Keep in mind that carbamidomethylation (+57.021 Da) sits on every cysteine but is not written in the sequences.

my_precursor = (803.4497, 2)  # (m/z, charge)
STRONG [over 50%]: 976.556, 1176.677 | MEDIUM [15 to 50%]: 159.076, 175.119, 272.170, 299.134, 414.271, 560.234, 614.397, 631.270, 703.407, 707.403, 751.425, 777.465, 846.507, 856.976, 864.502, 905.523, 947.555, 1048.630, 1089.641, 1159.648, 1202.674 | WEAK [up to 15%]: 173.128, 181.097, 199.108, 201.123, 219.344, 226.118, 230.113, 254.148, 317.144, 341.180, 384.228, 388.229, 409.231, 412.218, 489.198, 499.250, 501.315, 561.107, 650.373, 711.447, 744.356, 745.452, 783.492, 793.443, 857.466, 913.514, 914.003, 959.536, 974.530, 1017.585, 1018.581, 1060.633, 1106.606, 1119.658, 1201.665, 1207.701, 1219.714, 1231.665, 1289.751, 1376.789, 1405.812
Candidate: SAASISLAQYLINVR
How sure: near certain
Modifications: none
Elemental formula: C71H120N20O22
Calculated mass: 1604.8886 Da
Mass error: -2.3 ppm
Share of listed intensity explained: 48%
Backbone bonds with an ion: 12 of 14
Protein: Poly(rC)-binding protein 2 (PCBP2, Q15366)
Species: Homo sapiens
Residues the ladder does not order: S1-A2, N13-V14
What each peak is: 175.119 -> y1, 388.229 -> y3, 501.315 -> y4, 614.397 -> y5, 777.465 -> y6, 905.523 -> y7, 976.556 -> y8, 1089.641 -> y9, 1176.677 -> y10, 1289.751 -> y11, 1376.789 -> y12, 159.076 -> b2, 230.113 -> b3, 317.144 -> b4, 959.536 -> y8-17, 1159.648 -> y10-17, 751.425 -> y14-17^2, 299.134 -> b4-18, 412.218 -> b5-18, 499.250 -> b6-18, 173.128 -> int. SI-28, 201.123 -> int. SI

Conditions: The biological material was derived from Homo sapiens. Sample details: strain: NB4; material: cells; medium: RPMI-1640; method: label-free nanoLC-MS/MS, Q Exactive, Top10 HCD. Note that fragmentation was by HCD.